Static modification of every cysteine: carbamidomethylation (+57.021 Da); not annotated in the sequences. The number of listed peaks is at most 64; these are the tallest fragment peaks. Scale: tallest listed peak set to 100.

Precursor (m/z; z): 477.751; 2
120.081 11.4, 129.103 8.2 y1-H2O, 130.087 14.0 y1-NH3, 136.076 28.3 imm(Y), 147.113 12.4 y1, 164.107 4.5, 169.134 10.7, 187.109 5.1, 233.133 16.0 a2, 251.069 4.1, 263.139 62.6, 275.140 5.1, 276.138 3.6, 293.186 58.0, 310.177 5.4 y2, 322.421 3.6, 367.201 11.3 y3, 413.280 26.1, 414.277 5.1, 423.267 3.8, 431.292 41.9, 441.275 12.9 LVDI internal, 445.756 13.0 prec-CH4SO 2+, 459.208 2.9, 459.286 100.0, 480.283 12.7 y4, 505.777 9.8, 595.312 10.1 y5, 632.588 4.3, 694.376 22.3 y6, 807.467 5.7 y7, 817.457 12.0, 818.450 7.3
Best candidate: M(ox)LVDIGYK
Posterior probability: 99%
Mods: oxidation on M1
Theoretical neutral mass: 953.4892 Da
Intensity explained: 31%
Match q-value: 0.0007
Observed mass: 953.487 Da
Residues whose order the peaks leave open: none

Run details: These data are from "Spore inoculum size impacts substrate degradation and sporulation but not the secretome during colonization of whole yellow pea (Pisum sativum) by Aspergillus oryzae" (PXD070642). Organisms in this study: Lathyrus oleraceus and Aspergillus oryzae RIB40. Digestion: trypsin. Instrument: Orbitrap Exploris 480.